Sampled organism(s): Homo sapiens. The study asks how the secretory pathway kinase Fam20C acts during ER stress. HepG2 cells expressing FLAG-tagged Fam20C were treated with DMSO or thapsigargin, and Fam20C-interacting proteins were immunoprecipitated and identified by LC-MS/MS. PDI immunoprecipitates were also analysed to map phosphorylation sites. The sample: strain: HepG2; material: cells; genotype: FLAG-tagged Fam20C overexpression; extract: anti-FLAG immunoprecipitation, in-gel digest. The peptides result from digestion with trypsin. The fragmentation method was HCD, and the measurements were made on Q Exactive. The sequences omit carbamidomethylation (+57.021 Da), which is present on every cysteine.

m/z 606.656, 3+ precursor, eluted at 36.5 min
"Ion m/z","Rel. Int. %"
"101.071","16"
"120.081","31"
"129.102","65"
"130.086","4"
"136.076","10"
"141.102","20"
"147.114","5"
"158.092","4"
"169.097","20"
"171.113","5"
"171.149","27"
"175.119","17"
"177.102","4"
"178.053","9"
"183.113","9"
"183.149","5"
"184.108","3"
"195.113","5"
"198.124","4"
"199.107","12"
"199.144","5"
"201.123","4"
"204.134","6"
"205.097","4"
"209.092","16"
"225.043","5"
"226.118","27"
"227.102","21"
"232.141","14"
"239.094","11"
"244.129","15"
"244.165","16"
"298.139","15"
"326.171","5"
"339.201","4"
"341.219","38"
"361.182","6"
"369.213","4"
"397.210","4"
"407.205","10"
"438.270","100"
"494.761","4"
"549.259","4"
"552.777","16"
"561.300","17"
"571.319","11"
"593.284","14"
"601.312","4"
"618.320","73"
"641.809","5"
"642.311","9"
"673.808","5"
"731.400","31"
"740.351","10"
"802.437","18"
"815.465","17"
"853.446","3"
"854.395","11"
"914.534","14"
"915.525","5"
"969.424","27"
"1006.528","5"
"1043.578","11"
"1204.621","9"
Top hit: DKQNKPTGFALGSIEGR
Match confidence: near certain
Modifications: none; Monoisotopic mass: 1816.9432 Da; Share of listed intensity explained: 33%; Species: Homo sapiens; Order not fixed by the main ion series: D1-K2, Q3-K5, P6-T7, G8-F9, S13-I14
Annotated peaks: 175.12: y1, 232.14: y2, 361.18: y3, 561.30: y5, 618.32: y6, 731.40: y7, 802.44: y8, 1006.53: y10, 1204.62: y12, 244.13: b2, 158.09: y1-17, 494.76: y10-18^2, 226.12: b2-18, 227.10: b2-17, 101.07: immonium Q, 120.08: immonium F